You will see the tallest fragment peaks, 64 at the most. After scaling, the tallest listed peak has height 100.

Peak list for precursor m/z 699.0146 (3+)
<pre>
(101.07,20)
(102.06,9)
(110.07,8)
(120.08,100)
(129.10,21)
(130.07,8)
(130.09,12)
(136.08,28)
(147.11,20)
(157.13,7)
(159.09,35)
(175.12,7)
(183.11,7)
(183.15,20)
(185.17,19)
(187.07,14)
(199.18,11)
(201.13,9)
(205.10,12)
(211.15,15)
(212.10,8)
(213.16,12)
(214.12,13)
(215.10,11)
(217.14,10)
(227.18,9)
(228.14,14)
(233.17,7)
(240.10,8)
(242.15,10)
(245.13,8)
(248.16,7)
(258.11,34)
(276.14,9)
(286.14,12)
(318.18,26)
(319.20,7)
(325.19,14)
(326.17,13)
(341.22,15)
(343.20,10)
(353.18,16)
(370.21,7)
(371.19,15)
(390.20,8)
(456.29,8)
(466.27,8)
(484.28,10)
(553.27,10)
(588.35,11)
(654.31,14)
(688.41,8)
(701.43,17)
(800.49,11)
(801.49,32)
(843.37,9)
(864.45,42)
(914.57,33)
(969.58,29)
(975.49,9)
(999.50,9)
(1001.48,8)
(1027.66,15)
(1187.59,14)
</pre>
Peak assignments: 147.11 (y1) | 390.20 (y3) | 553.27 (y4) | 654.31 (y5) | 864.45 (y7) | 214.12 (b2) | 843.37 (b7) | 129.10 (y1-H2O) | 130.09 (y1-NH3) | 975.49 (y8-NH3) | 101.07 (imm Q) | 102.06 (imm E) | 120.08 (imm F) | 136.08 (imm Y) | 159.09 (imm W)
First choice: VNWEQADIFQPLTYQDK
How sure: 90%
Other possibilities: none close
Calculated monoisotopic mass: 2094.0058 Da
Intensity explained: 36%
Backbone bonds with an ion: 7 of 16
Protein: Ubiquinone biosynthesis protein (CAALFM_C700300WA, A0A1D8PQJ9)
Residues: 51-67
Probably mixed in: EGALLIIQQLATK/2 at m/z 699.43, with 187.07 (b2) | 248.16 (y2) | 258.11 (b3) | 319.20 (y3) | 371.19 (b4) | 484.28 (b5) | 688.41 (y6) | 914.57 (y8) | 1027.66 (y9)

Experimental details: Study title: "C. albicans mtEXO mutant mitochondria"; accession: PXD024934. The sample analysed here came from Candida albicans. The sample: material: isolated mitochondria; extract: FASP trypsin digest. Enzyme: trypsin. MS2 spectra: HCD, acquired on LTQ Orbitrap Elite.